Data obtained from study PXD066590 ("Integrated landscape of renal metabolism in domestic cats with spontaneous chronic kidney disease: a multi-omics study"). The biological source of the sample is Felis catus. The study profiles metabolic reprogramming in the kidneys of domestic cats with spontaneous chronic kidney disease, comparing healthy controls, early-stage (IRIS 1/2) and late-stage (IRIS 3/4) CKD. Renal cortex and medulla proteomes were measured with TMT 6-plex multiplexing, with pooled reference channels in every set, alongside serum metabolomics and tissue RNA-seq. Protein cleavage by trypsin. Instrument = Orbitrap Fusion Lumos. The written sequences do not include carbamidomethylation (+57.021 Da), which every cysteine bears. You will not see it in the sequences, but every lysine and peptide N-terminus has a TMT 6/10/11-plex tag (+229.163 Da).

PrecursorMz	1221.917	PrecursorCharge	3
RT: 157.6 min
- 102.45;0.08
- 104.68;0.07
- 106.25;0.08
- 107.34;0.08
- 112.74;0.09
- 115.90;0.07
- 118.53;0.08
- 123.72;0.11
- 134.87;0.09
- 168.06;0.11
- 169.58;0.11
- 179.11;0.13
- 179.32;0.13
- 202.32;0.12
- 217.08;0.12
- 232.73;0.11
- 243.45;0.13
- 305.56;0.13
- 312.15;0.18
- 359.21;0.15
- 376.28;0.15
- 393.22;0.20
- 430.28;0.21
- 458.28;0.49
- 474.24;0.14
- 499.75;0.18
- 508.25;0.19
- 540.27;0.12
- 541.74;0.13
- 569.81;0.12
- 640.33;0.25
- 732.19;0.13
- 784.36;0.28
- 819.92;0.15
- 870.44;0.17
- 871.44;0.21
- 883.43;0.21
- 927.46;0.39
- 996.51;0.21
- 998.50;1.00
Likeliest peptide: EVPENEAPVDTNLIELDTNDDDIVFEDFAR
Confidence: 0.90
Competing matches: none found
Mods: only the fixed ones; Chemical formula: C156[13C]4H244N37[15N]O60; Monoisotopic mass: 3662.7315 Da; Bonds covered: 9 of 29; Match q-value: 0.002; Source protein: Beta-arrestin-1 (ARRB1, A0ABI8A6F0); Protein positions: 376-405; Taxon: Felis catus; Measured neutral mass: 3662.729 Da; Order taken from the database: P3-E6, P8-D22, F25-E26, F28-R30
Ion assignments:
b7 998.50
b2 458.28
b6 927.46
y6 784.36
int(PVDTNL) 640.33
y7 883.43
a2 430.28
y8 996.51
y3 393.22
y4 508.25
int(PVD) 312.15
b1 359.21
int(DT) 217.08